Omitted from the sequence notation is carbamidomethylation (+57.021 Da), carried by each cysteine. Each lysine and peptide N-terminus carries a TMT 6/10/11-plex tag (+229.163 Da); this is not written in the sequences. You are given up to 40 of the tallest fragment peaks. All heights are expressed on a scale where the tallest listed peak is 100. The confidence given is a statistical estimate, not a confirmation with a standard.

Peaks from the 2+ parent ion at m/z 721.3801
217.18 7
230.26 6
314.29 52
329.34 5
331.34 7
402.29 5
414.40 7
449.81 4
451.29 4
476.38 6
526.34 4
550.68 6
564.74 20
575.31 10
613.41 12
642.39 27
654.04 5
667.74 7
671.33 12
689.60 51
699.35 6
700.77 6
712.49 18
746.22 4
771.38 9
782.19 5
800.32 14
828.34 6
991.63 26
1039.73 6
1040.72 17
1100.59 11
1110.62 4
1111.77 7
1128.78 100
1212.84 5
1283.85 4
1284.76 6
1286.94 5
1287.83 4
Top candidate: ALIDEGYHPPT
Probability correct: 99%
Next best: none close
Modifications: only the fixed ones | Chemical formula: C63[13C]4H101N14[15N]O20 | Calculated monoisotopic mass: 1440.7452 Da | Explained intensity: 63% | Backbone bonds with an ion: 7 of 10 | Neutral mass: 1440.746 Da
Matched peaks:
y2+	217.18
y3+	314.29
b2+	414.40
y4+	451.29
b8++	564.74
b9++	613.41
b4+	642.39
y6+	671.33
parent-H2O++	712.49
b5+	771.38
y7+	800.32
b6+	828.34
b7+	991.63
a8+	1100.59
b8-H2O+	1110.62
b8+	1128.78

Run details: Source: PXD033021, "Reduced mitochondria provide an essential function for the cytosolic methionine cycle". Species sampled: Paratrimastix pyriformis. Sample details: material: cells; tmt channels: differential centrifugation subcellular fractions (LOPIT). The digestion used trypsin. Note that the data were acquired on Orbitrap Fusion with CID fragmentation. Expect fragment mass errors of up to 0.5 m/z.